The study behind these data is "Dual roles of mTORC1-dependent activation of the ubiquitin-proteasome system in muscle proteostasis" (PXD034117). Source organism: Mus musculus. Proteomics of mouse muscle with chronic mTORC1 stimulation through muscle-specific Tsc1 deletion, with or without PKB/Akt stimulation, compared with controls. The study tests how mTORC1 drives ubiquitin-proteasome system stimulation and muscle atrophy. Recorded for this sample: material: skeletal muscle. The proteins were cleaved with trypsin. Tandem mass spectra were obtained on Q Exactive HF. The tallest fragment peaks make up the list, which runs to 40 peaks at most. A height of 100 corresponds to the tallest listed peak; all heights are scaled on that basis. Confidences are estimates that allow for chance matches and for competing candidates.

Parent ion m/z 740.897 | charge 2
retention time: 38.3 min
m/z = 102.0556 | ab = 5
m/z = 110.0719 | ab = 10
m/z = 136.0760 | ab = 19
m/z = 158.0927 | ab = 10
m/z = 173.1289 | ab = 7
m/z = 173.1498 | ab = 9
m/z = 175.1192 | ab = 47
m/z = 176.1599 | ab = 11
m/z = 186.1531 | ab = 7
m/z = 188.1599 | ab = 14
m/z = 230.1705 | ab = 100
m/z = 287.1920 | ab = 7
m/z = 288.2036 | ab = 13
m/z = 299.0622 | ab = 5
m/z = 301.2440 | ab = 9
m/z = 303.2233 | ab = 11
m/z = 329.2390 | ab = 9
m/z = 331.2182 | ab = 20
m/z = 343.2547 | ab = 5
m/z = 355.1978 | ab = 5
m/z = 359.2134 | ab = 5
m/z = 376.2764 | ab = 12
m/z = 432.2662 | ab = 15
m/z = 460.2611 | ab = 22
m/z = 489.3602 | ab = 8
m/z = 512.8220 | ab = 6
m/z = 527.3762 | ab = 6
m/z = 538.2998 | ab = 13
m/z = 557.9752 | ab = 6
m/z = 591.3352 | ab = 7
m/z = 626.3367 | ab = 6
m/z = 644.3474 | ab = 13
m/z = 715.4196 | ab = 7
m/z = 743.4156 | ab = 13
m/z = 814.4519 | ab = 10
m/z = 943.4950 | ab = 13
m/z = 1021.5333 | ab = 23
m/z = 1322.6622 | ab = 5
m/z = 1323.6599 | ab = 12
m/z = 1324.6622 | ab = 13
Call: (tmt)-TEPSVAEYTVR - 99%
Modified residues: a TMT 6/10/11-plex tag on the N-terminus
Theoretical neutral mass: 1479.7772 Da
Explained intensity: 65%
Bond coverage: 7 of 10
Source protein: DnaJ homolog subfamily C member 3 (Dnajc3, Q91YW3)
Species: Mus musculus
What each peak is:
175.1192	y1
538.2998	y4
1021.5333	y9
331.2182	b1
460.2611	b2
644.3474	b4
743.4156	b5
814.4519	b6
943.4950	b7
158.0927	y1-NH3
626.3367	b4-H2O
303.2233	a1
432.2662	a2
715.4196	a5
355.1978	int PSVA
102.0556	imm(E)
136.0760	imm(Y)
230.1705	whole tag